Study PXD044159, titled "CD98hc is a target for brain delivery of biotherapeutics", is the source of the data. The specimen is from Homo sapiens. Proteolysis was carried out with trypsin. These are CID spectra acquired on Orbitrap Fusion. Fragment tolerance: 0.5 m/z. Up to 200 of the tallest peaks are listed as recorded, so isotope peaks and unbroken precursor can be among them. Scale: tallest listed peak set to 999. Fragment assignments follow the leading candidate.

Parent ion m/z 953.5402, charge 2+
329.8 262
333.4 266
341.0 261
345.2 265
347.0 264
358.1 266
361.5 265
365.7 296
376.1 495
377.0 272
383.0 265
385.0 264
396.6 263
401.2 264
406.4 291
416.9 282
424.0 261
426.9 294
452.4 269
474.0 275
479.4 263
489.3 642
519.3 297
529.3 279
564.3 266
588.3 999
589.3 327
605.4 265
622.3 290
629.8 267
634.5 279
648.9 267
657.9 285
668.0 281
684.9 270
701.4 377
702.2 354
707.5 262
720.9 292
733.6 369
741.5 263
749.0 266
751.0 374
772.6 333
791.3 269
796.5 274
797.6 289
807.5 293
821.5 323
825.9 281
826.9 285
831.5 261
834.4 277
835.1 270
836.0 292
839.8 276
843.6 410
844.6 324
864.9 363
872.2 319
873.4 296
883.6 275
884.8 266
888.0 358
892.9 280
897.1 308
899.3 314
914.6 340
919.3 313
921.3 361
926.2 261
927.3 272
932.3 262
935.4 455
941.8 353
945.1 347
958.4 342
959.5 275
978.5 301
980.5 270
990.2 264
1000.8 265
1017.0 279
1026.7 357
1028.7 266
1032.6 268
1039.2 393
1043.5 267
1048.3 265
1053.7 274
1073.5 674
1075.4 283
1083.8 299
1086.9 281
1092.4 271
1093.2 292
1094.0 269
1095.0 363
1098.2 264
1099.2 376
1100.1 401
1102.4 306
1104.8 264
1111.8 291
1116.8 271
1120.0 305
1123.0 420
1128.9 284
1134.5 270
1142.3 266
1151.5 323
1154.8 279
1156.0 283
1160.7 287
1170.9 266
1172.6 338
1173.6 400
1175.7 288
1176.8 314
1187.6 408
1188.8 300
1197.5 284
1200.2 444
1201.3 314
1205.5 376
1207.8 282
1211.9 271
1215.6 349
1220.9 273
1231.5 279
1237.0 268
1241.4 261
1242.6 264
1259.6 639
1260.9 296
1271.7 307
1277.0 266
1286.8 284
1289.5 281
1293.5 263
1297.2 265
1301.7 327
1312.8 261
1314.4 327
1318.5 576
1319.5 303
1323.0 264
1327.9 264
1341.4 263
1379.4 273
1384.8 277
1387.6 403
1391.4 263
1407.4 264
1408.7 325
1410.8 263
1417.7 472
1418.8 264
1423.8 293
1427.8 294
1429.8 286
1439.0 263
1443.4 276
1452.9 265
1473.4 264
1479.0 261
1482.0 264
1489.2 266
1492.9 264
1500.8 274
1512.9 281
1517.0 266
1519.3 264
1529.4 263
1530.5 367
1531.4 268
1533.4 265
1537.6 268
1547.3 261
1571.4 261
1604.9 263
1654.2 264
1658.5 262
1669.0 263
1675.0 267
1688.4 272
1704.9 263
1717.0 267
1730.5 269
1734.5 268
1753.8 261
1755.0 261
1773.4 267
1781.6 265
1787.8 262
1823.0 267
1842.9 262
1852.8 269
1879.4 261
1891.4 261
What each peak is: 376.1: y1 | 489.3: y2 | 588.3: y3 | 701.4: y4 | 772.6: y5 | 843.6: y6 | 958.4: y7 | 1073.5: y8 | 1172.6: y9 | 1259.6: y10 | 1387.6: y11 | 1500.8: y12 | 751.0: y12++ | 807.5: y13++ | 872.2: y14++ | 519.3: b4 | 1134.5: b10 | 1205.5: b11 | 1318.5: b12 | 1417.7: b13 | 1530.5: b14 | 358.1: y1-H2O | 589.3: y3 13C | 1319.5: b12 13C | 1418.8: b13 13C | 1531.4: b14 13C
Plausible peptides:
* YEILQSVDDAAIVIK(+229.16): 99%
Modifications: a TMT 6/10/11-plex tag on K15
Theoretical neutral mass: 1905.0662 Da
Cleavages seen: 14 of 14
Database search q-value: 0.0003
Organism: Homo sapiens
Residues whose order the peaks leave open: none